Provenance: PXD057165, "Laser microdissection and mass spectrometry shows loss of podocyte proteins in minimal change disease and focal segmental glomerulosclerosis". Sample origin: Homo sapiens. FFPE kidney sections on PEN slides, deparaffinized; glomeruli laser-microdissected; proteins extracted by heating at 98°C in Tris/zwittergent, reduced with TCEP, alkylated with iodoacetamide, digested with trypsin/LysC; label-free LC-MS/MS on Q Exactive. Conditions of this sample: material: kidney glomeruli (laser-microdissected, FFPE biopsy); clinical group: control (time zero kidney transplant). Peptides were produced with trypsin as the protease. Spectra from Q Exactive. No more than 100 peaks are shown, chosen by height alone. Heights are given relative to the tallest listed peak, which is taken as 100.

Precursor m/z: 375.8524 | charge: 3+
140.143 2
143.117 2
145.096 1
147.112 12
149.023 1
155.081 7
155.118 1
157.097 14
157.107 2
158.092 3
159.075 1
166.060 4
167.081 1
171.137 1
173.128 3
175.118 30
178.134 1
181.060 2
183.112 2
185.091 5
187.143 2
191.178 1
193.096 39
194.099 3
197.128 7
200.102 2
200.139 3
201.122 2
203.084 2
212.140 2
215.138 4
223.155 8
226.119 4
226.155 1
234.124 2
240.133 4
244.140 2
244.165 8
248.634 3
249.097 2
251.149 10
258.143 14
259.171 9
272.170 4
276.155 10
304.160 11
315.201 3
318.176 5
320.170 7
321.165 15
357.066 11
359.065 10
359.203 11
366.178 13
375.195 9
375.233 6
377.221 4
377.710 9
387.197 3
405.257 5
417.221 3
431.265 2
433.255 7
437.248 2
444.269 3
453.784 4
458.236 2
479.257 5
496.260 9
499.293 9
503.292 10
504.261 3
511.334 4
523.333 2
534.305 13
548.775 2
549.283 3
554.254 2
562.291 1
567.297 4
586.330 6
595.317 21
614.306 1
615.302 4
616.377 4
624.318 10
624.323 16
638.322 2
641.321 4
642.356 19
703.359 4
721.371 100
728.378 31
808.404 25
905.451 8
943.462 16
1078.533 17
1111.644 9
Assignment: GYPSPGAHSPR, 0.99
Modifications: none | Molecular formula: C49H72N16O15 | Error: -0.8 ppm | Cleavages seen: 9 of 10 | Protein: Tensin-2 (TNS2, Q63HR2) | Protein positions: 817-827 | Observed mass: 1124.535 Da | Stretches of unproven order: G1-Y2
Peak labels: y1-H2O (157.11), y1-NH3 (158.09), y1 (175.12), a2 (193.10), a2 13C (194.10), internal-PGA (226.12), y4^2 (248.63), y2 (272.17), y3 (359.20), y4 (496.26), y5-H2O (549.28), y5 (567.30), y6 (624.32), y7-H2O (703.36), y7 (721.37), y8 (808.40), y9 (905.45)